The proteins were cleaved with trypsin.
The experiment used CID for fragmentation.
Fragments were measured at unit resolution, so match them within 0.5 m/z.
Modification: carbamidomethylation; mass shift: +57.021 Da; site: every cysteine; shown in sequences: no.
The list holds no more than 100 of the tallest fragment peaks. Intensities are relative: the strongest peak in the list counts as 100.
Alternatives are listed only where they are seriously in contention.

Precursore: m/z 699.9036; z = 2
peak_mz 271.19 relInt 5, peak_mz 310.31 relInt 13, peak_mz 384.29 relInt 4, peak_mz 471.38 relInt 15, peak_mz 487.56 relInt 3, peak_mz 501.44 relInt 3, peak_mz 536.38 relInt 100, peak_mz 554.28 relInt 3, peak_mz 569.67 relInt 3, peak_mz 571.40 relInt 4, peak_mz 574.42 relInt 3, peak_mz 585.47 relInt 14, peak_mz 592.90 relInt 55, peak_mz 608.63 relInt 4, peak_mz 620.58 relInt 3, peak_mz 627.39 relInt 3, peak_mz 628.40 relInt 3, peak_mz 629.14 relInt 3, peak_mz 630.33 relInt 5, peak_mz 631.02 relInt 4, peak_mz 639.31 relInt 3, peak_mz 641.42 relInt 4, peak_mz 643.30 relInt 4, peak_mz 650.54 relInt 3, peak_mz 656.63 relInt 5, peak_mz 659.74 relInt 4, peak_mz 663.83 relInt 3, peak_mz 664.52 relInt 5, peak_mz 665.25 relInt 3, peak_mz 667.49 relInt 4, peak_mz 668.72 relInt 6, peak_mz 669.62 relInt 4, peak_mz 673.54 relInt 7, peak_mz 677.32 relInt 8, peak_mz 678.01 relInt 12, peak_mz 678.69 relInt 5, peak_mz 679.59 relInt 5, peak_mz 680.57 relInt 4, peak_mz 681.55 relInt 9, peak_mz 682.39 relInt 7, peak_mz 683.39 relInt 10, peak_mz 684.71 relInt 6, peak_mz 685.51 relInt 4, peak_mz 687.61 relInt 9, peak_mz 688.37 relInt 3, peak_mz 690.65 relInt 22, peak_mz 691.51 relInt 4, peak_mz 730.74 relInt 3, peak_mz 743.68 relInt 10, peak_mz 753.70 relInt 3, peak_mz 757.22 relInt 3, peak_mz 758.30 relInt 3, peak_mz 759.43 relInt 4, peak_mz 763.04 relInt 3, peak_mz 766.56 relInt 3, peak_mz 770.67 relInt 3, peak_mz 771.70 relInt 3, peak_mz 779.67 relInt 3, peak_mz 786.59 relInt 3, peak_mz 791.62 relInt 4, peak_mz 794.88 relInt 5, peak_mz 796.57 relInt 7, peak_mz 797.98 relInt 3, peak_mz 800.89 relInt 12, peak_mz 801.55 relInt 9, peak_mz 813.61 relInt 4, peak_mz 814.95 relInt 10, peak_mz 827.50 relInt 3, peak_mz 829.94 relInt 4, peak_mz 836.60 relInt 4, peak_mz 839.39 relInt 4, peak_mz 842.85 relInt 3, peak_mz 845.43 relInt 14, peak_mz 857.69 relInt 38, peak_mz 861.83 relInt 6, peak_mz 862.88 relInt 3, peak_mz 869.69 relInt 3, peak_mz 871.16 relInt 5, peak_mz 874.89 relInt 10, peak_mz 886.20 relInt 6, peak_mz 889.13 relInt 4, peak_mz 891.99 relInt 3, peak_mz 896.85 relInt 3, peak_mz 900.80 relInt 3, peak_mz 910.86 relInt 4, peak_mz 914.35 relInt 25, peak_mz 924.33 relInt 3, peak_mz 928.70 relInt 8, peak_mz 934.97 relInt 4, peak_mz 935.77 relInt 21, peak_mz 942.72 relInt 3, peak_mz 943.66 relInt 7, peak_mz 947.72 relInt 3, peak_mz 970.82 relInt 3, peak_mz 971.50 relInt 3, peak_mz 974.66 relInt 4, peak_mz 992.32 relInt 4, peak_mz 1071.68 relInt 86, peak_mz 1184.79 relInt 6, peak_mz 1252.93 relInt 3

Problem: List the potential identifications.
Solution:
  ITLPEFINPNIK (confidence 0.99)

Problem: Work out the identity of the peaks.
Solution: 310.31 b(3)-H2O+; 471.38 y(4)+; 536.38 b(5)-H2O+ or y(9)++; 554.28 b(5)+; 585.47 y(5)+; 592.90 y(10)++; 681.55 y(6)-NH3+; 683.39 b(6)-H2O+; 796.57 b(7)-H2O+; 845.43 y(7)+; 928.70 b(8)+; 974.66 y(8)+; 1071.68 y(9)+; 1184.79 y(10)+; 1252.93 b(11)+

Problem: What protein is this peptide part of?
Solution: NmrA-like domain-containing protein (NWMN_2475, A0A0H3KAP5), residues 161 to 172.

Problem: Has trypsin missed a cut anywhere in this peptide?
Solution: The peptide contains none.

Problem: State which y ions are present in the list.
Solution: y4, y5, y7, y8, y9 and y10.

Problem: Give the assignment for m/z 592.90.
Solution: mz=592.90; ion=y(10)++; description=the last 10 residues (LPEFINPNIK), charge 2+